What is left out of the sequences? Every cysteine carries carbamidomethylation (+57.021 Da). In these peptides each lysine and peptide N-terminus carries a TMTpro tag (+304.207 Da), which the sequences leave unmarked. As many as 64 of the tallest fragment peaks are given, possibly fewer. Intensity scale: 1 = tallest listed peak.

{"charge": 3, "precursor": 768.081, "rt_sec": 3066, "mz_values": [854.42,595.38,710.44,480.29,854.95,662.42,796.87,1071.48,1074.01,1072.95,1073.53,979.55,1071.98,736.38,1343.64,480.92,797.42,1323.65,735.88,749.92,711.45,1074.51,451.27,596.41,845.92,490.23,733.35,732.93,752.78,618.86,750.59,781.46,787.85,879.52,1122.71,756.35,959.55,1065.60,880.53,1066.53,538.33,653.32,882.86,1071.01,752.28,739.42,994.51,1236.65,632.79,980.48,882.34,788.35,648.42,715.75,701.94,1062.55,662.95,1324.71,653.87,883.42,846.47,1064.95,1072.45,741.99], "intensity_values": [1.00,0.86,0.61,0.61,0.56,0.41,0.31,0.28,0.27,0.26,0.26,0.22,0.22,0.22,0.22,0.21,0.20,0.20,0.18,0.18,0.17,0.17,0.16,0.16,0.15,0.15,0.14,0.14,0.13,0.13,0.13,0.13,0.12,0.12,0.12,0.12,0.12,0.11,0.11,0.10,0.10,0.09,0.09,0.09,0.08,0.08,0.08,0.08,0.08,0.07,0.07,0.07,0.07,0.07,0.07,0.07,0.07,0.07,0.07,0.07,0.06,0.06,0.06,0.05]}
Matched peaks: {"451.27": "y1 +K", "538.33": "y2 +S", "595.38": "y3 +G", "710.44": "y4 +D", "781.46": "y5 +A", "882.34": "y6 +T", "979.55": "y7 +P", "490.23": "y7²⁺", "1343.64": "y10 +YNS", "959.55": "b6", "480.29": "b6²⁺", "1122.71": "b7 +Y", "1236.65": "b8 +N", "618.86": "b8²⁺", "1323.65": "b9 +S", "662.42": "b9²⁺", "796.87": "b12²⁺ +PTA", "854.42": "b13²⁺ +D", "882.86": "b14²⁺ +G", "653.32": "b9-H2O²⁺", "701.94": "b10-H2O²⁺", "845.92": "b13-NH3²⁺ or b13-H2O²⁺", "596.41": "y3+i", "711.45": "y4+i", "980.48": "y7+i", "1324.71": "b9+i"}
Ranked matches:
1. RINGVDYNSPTADGSK [near certain, 99%]
Chemical formula: C86[13C]14H162N24[15N]4O33
Explained intensity: 54%
Bonds covered: 10 of 15
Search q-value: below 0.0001
Precursor neutral mass: 2301.221 Da
Residues whose order the peaks leave open: R1-D6

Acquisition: The sample is from Streptomyces formicae. The sample: material: whole-cell biomass; medium: SFM agar; time: 5 days growth. The digesting enzyme was trypsin. Fragment spectra were generated by CID and measured on Orbitrap Eclipse. Low-resolution MS/MS; allow 0.5 m/z on fragment masses.